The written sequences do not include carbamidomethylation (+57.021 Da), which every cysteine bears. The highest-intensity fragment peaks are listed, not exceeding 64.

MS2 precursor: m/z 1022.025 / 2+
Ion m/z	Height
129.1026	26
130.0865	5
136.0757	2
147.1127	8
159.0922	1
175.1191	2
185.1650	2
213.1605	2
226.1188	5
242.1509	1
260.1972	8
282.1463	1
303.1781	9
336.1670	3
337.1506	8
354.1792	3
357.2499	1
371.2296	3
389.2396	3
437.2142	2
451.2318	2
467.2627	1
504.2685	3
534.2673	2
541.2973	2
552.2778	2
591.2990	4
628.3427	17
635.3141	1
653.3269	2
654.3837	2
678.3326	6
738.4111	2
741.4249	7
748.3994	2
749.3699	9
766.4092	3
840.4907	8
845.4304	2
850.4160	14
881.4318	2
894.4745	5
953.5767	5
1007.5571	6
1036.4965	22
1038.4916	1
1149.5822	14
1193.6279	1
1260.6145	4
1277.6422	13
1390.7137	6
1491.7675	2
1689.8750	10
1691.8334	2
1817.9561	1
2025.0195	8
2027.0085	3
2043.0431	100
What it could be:
  [-17.0265]-QNKPTTLQIWTASSDELK - 99%
Chemical formula: C90H143N23O31
Monoisotopic mass: 2042.0320 Da
Matched intensity: 80%
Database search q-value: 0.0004
Protein match: Eukaryotic translation initiation factor 4E, putative (Tb11.01.3630, Q383A4)
Protein positions: 368-385
Organism: Trypanosoma brucei
Neutral mass: 2042.035 Da
Residues the ladder does not order: Q1-N2
Annotation: 2043.04: parent, 129.10: y1-H2O, 1036.50: y9, 850.42: y8, 1149.58: y10, 1277.64: y11, 1689.88: y15, 749.37: y7, 147.11: y1, 260.20: y2, 337.15: b3-NH3, 678.33: y6, 1390.71: y12, 1007.56: b9, 894.47: b8, 130.09: y1-NH3, 1260.61: y11-NH3, 591.30: y5, 371.23: y3-H2O, 354.18: b3, 766.41: b7, 504.27: y4, 389.24: y3, 336.17: b3-H2O, 654.38: internal PTTLQI, 738.41: a7, 1491.77: y13, 748.40: b7-H2O, 552.28: b5, 541.30: internal PTTLQ, 451.23: b4, 845.43: y15^2+, 653.33: b6, 534.27: b5-H2O, 635.31: b6-H2O, 1817.96: y16, 1193.63: b10, 159.09: Imm-W, 242.15: internal LQ

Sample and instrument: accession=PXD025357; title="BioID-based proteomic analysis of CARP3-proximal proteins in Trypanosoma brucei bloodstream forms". The sample was sourced from Trypanosoma brucei. Recorded for this sample: material: cells; time: bloodstream form. Protease for the digest: trypsin. Data were collected on Q Exactive. Fragment m/z values are singly charged equivalents where a charge could be assigned, and as recorded otherwise.